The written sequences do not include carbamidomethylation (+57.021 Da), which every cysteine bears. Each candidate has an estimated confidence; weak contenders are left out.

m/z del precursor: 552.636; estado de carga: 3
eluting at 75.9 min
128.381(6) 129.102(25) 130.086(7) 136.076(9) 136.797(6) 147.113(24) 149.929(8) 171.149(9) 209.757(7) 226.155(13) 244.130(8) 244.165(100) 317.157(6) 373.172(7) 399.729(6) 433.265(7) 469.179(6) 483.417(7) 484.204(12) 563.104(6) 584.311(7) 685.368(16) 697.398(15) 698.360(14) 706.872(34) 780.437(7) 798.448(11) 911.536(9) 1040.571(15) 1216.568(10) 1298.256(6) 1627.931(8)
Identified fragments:
y1: 147.113
y2: 244.165
b5: 584.311
b6: 697.398
b7: 798.448
b7(2+): 399.729
b8: 911.536
b9: 1040.571
b12(2+): 706.872
y1-18: 129.102
y1-17: 130.086
y2-18: 226.155
b7-18: 780.437
b12-17(2+): 698.360
int KD: 244.130
int EKD: 373.172
Best candidate: [+43.0058]-AARELLTLEEKDPK
ID confidence: 65%
Other possibilities: something else, probability 35%
Neutral mass: 1654.886 Da

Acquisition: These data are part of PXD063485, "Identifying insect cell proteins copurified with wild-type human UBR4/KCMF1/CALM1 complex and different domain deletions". The sample was obtained from Trichoplusia ni. Conditions of this sample: strain: High Five cells; material: purified recombinant human UBR4/KCMF1/CALM1 complex with copurified insect proteins; extract: HisTrap affinity and size-exclusion purification. The digestion used trypsin. Instrument: Orbitrap Exploris 480 (fragmentation by HCD).